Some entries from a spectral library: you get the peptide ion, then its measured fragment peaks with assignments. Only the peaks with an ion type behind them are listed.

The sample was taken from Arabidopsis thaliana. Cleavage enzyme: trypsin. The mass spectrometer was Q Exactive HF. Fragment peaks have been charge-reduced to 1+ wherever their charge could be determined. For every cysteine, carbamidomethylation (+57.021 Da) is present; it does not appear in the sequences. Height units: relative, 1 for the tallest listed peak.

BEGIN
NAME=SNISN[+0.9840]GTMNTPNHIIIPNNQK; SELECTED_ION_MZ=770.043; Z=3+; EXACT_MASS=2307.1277
174.09 <0.046>[a2] 185.06 <0.091>[b2-NH3]
201.12 <0.078>[int IS] 202.08 <0.997>[b2]
216.10 <0.016>[int NT] 228.14 <0.019>[int NI]
258.14 <0.018>[y2-NH3] 275.17 <0.022>[y2]
287.17 <0.065>[a3] 298.14 <0.021>[b3-NH3]
315.17 <0.136>[b3] 385.18 <0.060>[b4-NH3]
402.20 <0.044>[b4] 454.20 <0.038>[int PNNQ]
583.29 <0.139>[y5-NH3] 600.31 <0.659>[y5]
713.39 <0.119>[y6] 751.91 <0.035>[y13 2+]
817.42 <1.000>[y14 2+] 826.49 <0.091>[y7]
867.95 <0.038>[y15 2+] 896.45 <0.086>[y16 2+]
939.56 <0.019>[y8] 1118.49 <0.143>[b11]
1287.71 <0.152>[y11] 1388.77 <0.029>[y12]
1888.93 <0.073>[y17-H2O] 1906.95 <0.477>[y17]
1975.96 <0.244>[y18-H2O] 1993.97 <0.868>[y18]
2107.08 <0.127>[y19]
END
P(correct): 0.95